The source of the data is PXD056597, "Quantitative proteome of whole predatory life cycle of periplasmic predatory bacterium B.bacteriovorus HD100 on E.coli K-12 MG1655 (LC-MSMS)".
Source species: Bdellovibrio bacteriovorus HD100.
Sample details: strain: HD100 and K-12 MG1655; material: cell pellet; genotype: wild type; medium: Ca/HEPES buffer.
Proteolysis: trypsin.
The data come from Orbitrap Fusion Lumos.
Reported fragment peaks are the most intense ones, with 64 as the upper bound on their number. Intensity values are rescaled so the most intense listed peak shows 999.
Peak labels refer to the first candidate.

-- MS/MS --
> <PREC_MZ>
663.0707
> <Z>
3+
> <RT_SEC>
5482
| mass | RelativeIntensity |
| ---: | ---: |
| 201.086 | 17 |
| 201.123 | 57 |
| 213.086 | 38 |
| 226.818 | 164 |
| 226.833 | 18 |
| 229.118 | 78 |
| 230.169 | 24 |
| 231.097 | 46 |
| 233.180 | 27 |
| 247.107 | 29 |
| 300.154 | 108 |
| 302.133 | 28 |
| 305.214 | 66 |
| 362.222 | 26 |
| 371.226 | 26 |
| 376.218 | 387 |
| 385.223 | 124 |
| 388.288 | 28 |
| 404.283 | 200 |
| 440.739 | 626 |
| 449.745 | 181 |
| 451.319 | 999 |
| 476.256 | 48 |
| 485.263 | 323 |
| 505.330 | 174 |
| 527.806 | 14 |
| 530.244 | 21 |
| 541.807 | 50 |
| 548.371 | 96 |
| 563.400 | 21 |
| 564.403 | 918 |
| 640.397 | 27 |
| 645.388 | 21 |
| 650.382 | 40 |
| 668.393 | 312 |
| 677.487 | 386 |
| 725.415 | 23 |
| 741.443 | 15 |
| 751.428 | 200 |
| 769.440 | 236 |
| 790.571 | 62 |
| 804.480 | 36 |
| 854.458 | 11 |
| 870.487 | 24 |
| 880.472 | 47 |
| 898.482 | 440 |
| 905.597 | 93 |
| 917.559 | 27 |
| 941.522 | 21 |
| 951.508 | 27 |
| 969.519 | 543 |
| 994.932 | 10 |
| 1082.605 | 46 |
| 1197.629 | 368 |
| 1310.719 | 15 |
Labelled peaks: [(451.319, "y1 +K(tmtpro)"), (564.403, "y2 +L"), (677.487, "y3 +L"), (790.571, "y4 +I"), (905.597, "y5 +D"), (404.283, "b1 +(tmtpro)-V"), (505.330, "b2 +T"), (668.393, "b3 +Y"), (769.440, "b4 +T"), (898.482, "b5 +E"), (969.519, "b6 +A"), (1082.605, "b7 +I"), (1197.629, "b8 +D"), (1310.719, "b9 +I"), (650.382, "b3-H2O"), (751.428, "b4-H2O"), (880.472, "b5-H2O"), (951.508, "b6-H2O"), (640.397, "a3"), (741.443, "a4"), (870.487, "a5"), (941.522, "a6"), (201.086, "internal EA"), (201.123, "internal ID-CO"), (213.086, "internal TE-H2O"), (229.118, "internal ID"), (231.097, "internal TE"), (300.154, "internal AID"), (302.133, "internal TEA"), (305.214, "intact tag")]
Interpretation: (tmtpro)-VTYTEAIDILLK(tmtpro)
Conf.: 0.99
Chemical formula: C80[13C]14H157N15[15N]4O26; Theoretical neutral mass: 1986.1898 Da; Precursor error: +0.2 ppm; Bond coverage: 11 of 11; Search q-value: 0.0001; Organism: Bdellovibrio bacteriovorus; Observed mass: 1986.190 Da; Residues the ladder does not order: none